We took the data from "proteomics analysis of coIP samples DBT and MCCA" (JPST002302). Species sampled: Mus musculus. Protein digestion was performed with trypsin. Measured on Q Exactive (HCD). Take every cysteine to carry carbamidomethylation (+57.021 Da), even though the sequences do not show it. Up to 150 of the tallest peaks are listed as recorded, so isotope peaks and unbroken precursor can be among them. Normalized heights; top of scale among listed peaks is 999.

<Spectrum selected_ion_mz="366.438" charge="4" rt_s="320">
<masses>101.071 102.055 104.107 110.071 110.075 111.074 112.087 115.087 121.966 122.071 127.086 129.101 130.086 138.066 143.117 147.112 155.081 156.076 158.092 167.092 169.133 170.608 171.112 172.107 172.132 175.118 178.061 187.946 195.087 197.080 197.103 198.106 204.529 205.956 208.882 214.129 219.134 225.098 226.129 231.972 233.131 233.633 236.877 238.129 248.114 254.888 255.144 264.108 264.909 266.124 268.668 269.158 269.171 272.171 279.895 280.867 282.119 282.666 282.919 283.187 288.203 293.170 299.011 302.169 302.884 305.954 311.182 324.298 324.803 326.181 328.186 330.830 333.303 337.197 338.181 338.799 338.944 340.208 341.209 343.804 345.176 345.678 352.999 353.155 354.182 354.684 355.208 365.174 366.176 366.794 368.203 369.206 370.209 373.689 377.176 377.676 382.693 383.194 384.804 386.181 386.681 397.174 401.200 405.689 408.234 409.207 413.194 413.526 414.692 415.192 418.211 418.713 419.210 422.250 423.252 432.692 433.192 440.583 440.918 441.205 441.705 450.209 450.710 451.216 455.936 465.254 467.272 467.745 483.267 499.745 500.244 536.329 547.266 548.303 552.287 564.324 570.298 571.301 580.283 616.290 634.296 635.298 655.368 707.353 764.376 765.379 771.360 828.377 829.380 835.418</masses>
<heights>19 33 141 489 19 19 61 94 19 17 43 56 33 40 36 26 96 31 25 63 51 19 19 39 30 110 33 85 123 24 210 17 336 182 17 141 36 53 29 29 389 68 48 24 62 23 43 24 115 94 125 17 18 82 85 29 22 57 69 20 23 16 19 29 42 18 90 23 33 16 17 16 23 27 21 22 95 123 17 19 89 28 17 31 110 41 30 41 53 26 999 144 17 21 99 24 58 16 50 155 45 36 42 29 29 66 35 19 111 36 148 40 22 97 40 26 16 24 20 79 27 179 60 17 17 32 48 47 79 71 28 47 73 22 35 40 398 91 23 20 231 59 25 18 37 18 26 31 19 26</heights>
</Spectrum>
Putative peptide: GRPGPVAGHSQM[Oxidation]PR - 99%
Modified residues: oxidation on M12; Formula: C60H99N23O18S; Monoisotopic mass: 1461.7259 Da; Share of listed intensity explained: 66%; Cleavages seen: 11 of 13; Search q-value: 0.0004; From protein: Protein transport protein Sec31A (Sec31a, Q3UPL0); Organism: Mus musculus; Observed mass: 1461.723 Da
Peak identities:
368.203  b4
110.071  immonium H
570.298  y5-CH4SO
233.131  b5^2+
634.296  y5
197.103  b2-NH3
450.209  y8^2+
386.181  y6^2+
418.211  y8-CH4SO^2+
369.206  b4 isotope
214.129  b2
340.208  a4
195.087  internal-GH
414.692  y7^2+
354.182  y6-CH4SO^2+
175.118  y1
377.176  y6-H2O^2+
155.081  internal-PG
266.124  internal-AGH
571.301  y5-CH4SO isotope
311.182  b3
272.171  y2
483.267  y4-CH4SO
441.205  y8-H2O^2+
547.266  y4
499.745  y9^2+
233.633  b5^2+ isotope
167.092  internal-GH-CO
112.087  immonium R-NH3
450.710  y8^2+ isotope
635.298  y5 isotope
382.693  y7-CH4SO^2+
282.666  b6^2+
225.098  internal-HS
467.745  y9-CH4SO^2+
536.329  a6
386.681  y6^2+ isotope
127.086  internal-PG-CO
255.144  y2-NH3
354.684  y6-CH4SO^2+ isotope
564.324  b6
418.713  y8-CH4SO^2+ isotope
764.376  y7-CH4SO
143.117  internal-VA-CO
415.192  y7^2+ isotope
465.254  b5
353.155  internal-HSQ
828.377  y7
355.208  y3-CH4SO
408.234  internal-RPGP
405.689  y7-H2O^2+
500.244  y9^2+ isotope
441.705  y8-H2O^2+ isotope
771.360  y6
835.418  y8-CH4SO
158.092  y1-NH3
264.108  internal-GHS-H2O
377.676  y6-H2O^2+ isotope
282.119  internal-GHS
338.181  b8-NH3^2+
616.290  y5-H2O
283.187  a3
111.074  immonium H isotope
101.071  immonium Q
171.112  internal-VA
829.380  y7 isotope
707.353  y6-CH4SO
765.379  y7-CH4SO isotope
198.106  b2-NH3 isotope
341.209  a4 isotope
370.209  b4 2nd isotope
451.216  y8^2+ 2nd isotope
293.170  b3-H2O
383.194  y7-CH4SO^2+ isotope